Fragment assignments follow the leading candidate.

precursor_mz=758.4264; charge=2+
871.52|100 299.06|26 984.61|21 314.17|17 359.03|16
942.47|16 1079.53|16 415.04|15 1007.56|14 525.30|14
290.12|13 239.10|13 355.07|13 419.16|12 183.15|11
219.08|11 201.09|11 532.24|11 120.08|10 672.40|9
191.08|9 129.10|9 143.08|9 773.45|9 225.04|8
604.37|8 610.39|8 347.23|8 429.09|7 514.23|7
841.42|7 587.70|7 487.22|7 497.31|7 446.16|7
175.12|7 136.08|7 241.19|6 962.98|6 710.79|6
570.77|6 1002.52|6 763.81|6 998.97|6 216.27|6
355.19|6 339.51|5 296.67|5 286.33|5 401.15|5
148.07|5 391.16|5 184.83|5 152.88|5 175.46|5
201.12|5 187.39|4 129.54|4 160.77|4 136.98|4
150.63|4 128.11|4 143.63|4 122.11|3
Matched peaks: y1-H2O = 129.10 | a2 = 191.08 | b2 = 219.08 | b3 = 290.12 | AEL internal = 314.17 | y3 = 347.23 | PGLS internal = 355.19 | a4 = 391.16 | b4-H2O = 401.15 | b4 = 419.16 | b5-H2O = 514.23 | PGLSGI internal = 525.30 | b5 = 532.24 | y6 = 604.37 | y9 = 871.52 | y10 = 984.61
Interpretation: SMAELLPGLSGILSK, secure
Mods: none
Formula: C67H118N16O21S
Calculated mass: 1514.8378 Da
Share of listed intensity explained: 40%
Bond coverage: 7 of 14
Neutral mass: 1514.838 Da

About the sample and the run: Digested with trypsin. Source instrument: Orbitrap Fusion.